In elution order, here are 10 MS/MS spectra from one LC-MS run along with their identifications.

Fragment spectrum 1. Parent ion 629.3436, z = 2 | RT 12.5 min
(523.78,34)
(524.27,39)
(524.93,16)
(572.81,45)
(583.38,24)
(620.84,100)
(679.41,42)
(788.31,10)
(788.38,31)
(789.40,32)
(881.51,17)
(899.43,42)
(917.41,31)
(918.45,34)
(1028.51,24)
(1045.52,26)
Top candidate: IVKELNEEQR
How sure: highly likely, 90%
Cleavages seen: 4 of 9 | Organism: Flavobacterium johnsoniae
Marked peaks: 572.81 y9^2+; 583.38 b5; 620.84 p-NH3^2+; 679.41 b6-H2O; 788.38 y6; 899.43 y7-H2O; 1028.51 y8-NH3; 1045.52 y8

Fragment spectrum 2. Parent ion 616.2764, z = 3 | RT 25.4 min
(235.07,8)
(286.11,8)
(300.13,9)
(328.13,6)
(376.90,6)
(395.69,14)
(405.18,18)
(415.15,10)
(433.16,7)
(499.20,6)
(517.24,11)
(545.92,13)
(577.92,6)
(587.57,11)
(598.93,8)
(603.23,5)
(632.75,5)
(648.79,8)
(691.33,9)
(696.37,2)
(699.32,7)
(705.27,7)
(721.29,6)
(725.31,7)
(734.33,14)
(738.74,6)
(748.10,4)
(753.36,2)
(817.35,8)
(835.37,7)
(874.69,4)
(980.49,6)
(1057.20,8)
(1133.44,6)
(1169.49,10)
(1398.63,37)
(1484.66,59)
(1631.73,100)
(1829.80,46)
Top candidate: TNFSTSDNINYRDGDK
How sure: highly likely, 90%
Cleavages seen: 6 of 15 | Organism: Flavobacterium johnsoniae
Marked peaks: 648.79 y11^2+; 699.32 y12^2+; 734.33 y13-NH3^2+; 753.36 y6; 980.49 y8; 1484.66 y13; 1631.73 y14

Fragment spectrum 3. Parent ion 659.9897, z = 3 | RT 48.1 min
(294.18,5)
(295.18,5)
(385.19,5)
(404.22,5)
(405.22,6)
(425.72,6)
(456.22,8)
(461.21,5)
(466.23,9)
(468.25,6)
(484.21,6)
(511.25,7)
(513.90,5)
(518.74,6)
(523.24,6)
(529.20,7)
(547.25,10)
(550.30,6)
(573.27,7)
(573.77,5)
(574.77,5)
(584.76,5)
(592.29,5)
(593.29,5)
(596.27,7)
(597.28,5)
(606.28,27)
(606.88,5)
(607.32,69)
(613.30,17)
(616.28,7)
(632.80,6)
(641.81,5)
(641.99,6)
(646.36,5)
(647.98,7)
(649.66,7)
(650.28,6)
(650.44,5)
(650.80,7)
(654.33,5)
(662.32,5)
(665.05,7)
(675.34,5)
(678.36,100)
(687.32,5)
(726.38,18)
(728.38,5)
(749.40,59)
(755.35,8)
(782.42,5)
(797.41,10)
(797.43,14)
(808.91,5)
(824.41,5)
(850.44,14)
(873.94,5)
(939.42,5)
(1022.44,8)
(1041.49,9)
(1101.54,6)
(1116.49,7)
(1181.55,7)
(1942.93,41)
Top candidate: SKSYFIADESTAAGQQFK
How sure: almost certain, 99%
Cleavages seen: 11 of 17 | Organism: Flavobacterium johnsoniae
Marked peaks: 294.18 y2; 405.22 y3-NH3; 425.72 y8^2+; 461.21 internal GQQF; 466.23 b4; 550.30 y4; 596.27 b5-NH3; 606.28 b11-H2O^2+; 607.32 y5; 613.30 b5; 641.81 b12-H2O^2+; 650.80 b12^2+; 678.36 y6; 726.38 b6; 749.40 y7; 797.43 b7; 850.44 y8; 1041.49 b9; 1181.55 y11

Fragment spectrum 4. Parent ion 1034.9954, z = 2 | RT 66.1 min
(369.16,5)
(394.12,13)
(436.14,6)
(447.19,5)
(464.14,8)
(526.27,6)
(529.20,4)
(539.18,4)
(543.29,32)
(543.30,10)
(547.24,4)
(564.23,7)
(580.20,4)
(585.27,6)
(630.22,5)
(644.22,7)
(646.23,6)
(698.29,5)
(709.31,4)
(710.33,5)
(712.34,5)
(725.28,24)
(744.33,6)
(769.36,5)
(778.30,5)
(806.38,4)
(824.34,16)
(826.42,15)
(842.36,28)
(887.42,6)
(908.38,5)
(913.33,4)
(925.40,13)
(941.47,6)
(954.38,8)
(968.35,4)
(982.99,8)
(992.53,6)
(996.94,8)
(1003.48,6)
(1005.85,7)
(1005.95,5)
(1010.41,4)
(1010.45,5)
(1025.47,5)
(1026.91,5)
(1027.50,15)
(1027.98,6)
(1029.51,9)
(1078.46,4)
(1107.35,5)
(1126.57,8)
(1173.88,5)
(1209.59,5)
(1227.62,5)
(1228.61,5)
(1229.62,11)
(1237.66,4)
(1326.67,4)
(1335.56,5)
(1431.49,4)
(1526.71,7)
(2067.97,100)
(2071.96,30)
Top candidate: YDDYSVVTVSNPWPNANK
How sure: highly likely, 90%
Cleavages seen: 8 of 17 | Organism: Flavobacterium johnsoniae
Marked peaks: 394.12 b3; 526.27 y5-NH3; 539.18 b4-H2O; 543.29 y5; 644.22 b5; 712.34 y6-NH3; 725.28 b6-H2O; 824.34 b7-H2O; 826.42 y7; 842.36 b7; 887.42 y16-NH3^2+; 925.40 b8-H2O; 1027.50 y9; 1126.57 y10; 1209.59 y11-H2O; 1227.62 y11; 1228.61 y11 isotope; 1326.67 y12; 1526.71 b13

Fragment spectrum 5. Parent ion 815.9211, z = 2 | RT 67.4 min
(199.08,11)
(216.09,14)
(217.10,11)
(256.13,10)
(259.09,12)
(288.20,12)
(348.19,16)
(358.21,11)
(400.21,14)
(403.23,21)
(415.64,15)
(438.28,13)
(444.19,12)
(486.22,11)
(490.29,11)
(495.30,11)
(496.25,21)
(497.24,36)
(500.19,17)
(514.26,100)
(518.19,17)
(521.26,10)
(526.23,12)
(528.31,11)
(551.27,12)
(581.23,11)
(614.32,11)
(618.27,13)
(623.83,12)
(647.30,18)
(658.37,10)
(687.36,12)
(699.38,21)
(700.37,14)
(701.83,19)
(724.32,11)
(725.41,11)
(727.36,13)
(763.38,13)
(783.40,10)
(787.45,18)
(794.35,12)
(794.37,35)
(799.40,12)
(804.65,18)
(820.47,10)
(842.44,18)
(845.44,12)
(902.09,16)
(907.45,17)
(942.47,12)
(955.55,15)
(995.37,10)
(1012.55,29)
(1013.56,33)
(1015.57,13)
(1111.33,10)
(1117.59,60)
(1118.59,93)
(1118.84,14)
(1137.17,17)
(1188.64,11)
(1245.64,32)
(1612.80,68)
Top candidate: NTGLQPLIFGGEQEK
How sure: highly likely, 90%
Cleavages seen: 5 of 14 | Organism: Flavobacterium johnsoniae
Marked peaks: 496.25 b5-H2O; 497.24 b5-NH3; 514.26 b5; 614.32 y11-H2O^2+; 647.30 y6; 699.38 y13-H2O^2+; 794.37 y7; 820.47 b8-NH3; 907.45 y8; 1117.59 y10; 1245.64 y11

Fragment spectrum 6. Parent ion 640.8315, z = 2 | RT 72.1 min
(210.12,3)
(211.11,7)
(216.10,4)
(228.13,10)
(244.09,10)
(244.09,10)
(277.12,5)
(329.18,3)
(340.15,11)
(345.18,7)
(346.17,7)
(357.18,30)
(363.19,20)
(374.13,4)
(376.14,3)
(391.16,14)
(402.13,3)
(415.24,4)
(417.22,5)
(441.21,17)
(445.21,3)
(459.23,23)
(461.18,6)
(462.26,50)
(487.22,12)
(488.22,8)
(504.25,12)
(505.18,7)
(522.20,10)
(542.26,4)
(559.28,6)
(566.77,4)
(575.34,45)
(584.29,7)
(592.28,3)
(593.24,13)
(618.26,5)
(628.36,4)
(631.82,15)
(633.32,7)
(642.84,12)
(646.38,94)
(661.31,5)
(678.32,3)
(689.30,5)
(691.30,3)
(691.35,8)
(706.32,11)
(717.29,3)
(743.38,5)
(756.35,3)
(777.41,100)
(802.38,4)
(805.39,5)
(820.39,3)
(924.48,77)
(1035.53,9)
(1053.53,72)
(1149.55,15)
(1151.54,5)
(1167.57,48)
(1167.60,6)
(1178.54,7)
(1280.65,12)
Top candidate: INEFMALVESK
How sure: almost certain, 99%
Cleavages seen: 8 of 10
Marked peaks: 210.12 b2-H2O; 211.11 b2-NH3; 216.10 internal NE-CO; 228.13 b2; 244.09 internal NE; 277.12 internal EF; 329.18 a3; 340.15 b3-NH3; 345.18 y3-H2O; 357.18 b3; 363.19 y3; 391.16 internal NEF; 415.24 internal MALV; 462.26 y4; 487.22 b4-NH3; 504.25 b4; 522.20 internal NEFM; 575.34 y5; 584.29 y10^2+; 618.26 b5-NH3; 628.36 y6-H2O; 631.82 p-H2O^2+; 646.38 y6; 689.30 b6-NH3; 706.32 b6; 777.41 y7; 802.38 b7-NH3; 924.48 y8; 1053.53 y9; 1149.55 y10-H2O; 1167.57 y10; 1280.65 p

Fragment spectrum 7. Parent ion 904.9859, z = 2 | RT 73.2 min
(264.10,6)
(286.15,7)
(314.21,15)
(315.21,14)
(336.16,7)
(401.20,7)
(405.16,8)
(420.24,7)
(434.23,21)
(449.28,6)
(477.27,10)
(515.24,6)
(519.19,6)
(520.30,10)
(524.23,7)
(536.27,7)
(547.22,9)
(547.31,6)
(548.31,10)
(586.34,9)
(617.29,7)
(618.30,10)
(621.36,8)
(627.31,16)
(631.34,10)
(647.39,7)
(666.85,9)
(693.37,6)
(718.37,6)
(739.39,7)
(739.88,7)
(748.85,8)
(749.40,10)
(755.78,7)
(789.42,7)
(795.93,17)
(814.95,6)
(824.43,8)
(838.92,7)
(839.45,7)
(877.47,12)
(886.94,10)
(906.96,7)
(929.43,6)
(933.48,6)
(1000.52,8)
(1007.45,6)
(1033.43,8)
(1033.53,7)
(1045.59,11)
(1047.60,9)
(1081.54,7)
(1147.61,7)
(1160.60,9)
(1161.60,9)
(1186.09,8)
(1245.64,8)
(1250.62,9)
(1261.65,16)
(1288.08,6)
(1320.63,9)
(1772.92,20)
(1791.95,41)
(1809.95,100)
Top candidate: SLIYATDINATVLDTAK
How sure: almost certain, 99%
Cleavages seen: 8 of 16 | Organism: Flavobacterium johnsoniae
Marked peaks: 314.21 b3; 336.16 internal YAT; 401.20 internal ATDI; 434.23 y4; 449.28 a4; 477.27 b4; 547.31 y5; 548.31 b5; 631.34 y12^2+; 666.85 y13^2+; 739.39 y14-H2O^2+; 739.88 y14-NH3^2+; 795.93 y15-H2O^2+; 877.47 b8; 1045.59 y10; 1160.60 y11; 1161.60 y11 isotope; 1245.64 b12-NH3; 1261.65 y12

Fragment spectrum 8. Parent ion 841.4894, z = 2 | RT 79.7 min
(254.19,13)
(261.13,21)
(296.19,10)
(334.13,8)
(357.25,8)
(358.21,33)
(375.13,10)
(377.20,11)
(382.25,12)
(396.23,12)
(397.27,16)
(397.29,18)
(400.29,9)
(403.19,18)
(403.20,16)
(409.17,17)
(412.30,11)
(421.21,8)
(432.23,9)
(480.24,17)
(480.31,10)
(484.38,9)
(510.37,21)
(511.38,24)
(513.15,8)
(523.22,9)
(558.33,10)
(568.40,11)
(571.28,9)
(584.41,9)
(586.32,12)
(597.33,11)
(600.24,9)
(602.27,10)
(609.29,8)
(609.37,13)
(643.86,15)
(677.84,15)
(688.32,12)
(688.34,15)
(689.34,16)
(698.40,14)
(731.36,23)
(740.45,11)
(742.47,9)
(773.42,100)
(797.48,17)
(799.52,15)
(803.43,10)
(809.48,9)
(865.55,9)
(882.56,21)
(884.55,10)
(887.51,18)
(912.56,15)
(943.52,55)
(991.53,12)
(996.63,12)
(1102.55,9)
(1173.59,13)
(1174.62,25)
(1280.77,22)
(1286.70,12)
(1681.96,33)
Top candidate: IM[Oxidation]AAGLDIPLLSIPKN
How sure: highly likely, 90%
Cleavages seen: 5 of 15
Marked peaks: 261.13 b2; 358.21 y3; 396.23 b5-CH4SO; 403.20 b4; 558.33 y5; 688.34 b7; 809.48 p-CH4SO^2+; 1681.96 p
Likely interfering peptide: VIIAITEGIPVADMIK, 2+, precursor 841.99. Ions: 510.37 b5; 773.42 y7; 797.48 b8; 1286.70 y12

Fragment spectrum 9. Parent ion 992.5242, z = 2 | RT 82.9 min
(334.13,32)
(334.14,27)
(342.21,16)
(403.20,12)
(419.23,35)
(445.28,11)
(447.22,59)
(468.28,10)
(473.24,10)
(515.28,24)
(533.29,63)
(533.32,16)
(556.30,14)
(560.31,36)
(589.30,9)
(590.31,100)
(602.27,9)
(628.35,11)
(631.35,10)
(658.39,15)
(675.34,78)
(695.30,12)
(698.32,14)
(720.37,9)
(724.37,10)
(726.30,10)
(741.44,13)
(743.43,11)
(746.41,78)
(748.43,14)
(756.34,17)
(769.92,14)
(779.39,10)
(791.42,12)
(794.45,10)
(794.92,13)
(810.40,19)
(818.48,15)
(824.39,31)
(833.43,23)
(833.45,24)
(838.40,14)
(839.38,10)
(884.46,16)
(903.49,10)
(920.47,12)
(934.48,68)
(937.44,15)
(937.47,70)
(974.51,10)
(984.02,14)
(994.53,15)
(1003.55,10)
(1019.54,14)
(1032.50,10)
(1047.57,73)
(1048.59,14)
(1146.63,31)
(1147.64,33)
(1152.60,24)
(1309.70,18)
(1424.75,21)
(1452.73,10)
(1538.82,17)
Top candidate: AFDLIDYVITSGVGGESIK
How sure: almost certain, 99%
Cleavages seen: 11 of 18 | Organism: Flavobacterium johnsoniae
Marked peaks: 334.14 b3; 419.23 a4; 447.22 b4; 515.28 y5-H2O; 533.29 y5; 560.31 b5; 590.31 y6; 675.34 b6; 746.41 y8; 810.40 a7; 833.43 y9; 838.40 b7; 934.48 y10; 937.47 b8; 984.02 p-NH3^2+; 1047.57 y11; 1146.63 y12; 1147.64 y12 isotope; 1309.70 y13; 1424.75 y14

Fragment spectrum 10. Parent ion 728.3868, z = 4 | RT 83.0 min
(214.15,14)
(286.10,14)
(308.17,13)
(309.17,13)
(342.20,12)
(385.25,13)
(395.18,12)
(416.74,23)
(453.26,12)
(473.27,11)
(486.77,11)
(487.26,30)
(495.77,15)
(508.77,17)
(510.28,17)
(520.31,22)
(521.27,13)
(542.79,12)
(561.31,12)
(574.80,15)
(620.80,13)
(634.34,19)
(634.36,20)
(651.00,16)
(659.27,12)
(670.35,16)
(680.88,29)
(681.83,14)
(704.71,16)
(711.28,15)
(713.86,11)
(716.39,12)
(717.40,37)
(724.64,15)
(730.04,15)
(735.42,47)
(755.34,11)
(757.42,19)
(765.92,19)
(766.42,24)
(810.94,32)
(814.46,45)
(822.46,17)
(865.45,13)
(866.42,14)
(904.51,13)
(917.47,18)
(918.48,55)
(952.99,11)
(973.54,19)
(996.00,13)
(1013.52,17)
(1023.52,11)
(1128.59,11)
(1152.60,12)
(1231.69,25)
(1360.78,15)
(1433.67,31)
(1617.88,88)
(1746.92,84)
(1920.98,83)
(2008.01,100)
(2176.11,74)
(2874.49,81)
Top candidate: GIHVINTPASSSESVAELVFGHLFSGVR
How sure: almost certain, 99%
Cleavages seen: 14 of 27
Marked peaks: 308.17 b3; 416.74 b8^2+; 486.77 b10-H2O^2+; 487.26 b10-NH3^2+; 495.77 b10^2+; 510.28 y9^2+; 634.36 b6; 680.88 y12^2+; 681.83 b14-H2O^2+; 716.39 y13^2+; 717.40 b7-H2O; 735.42 b7; 757.42 y14-NH3^2+; 765.92 y14^2+; 766.42 y14^2+ isotope; 814.46 b8-H2O; 865.45 y16-NH3^2+; 917.47 y17^2+; 996.00 y19-NH3^2+; 1231.69 y11; 1617.88 y15; 1746.92 y16; 1920.98 y18; 2008.01 y19; 2176.11 y21

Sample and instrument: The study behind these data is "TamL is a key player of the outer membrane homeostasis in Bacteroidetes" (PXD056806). The sample comes from Flavobacterium johnsoniae. Recorded for this sample: medium: CYE medium. The enzyme used for digestion was trypsin. The mass spectrometer was timsTOF Pro.